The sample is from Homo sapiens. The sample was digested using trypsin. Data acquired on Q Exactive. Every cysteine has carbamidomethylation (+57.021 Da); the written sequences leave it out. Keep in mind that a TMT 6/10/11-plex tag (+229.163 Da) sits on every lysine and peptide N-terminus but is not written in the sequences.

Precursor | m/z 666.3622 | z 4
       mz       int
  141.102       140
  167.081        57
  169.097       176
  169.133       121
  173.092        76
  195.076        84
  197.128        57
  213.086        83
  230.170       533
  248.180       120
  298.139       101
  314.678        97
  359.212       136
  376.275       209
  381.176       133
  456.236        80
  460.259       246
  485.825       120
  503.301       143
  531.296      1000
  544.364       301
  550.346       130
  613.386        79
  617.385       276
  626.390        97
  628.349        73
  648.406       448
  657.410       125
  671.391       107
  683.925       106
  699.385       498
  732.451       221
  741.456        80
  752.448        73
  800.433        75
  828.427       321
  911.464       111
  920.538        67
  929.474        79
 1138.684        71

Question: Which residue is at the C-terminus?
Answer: Lysine, i.e. K.

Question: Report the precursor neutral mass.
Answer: That works out to 2661.420 Da: (m/z − 1.00728) × 4.

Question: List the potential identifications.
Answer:
#1 ETAPAETATPAPVEKS(+79.97)PAK - 0.99

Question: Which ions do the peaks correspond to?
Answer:
AP-28 internal 141.10
AP internal 169.10
PV-28 internal 169.13
TA internal 173.09
PV internal 197.13
whole tag 230.17
PAE internal 298.14
b1 359.21
y1 376.28
b2 460.26
y5-98^2 485.83
a3 503.30
b3 531.30
y3 544.36
y6-98^2 550.35
y4-98 613.39
b4 628.35
y8-98^2 648.41
a5 671.39
y9-98^2 683.93
b5 699.39
y10-98^2 732.45
a6 800.43
b6 828.43
b7-18 911.46
b7 929.47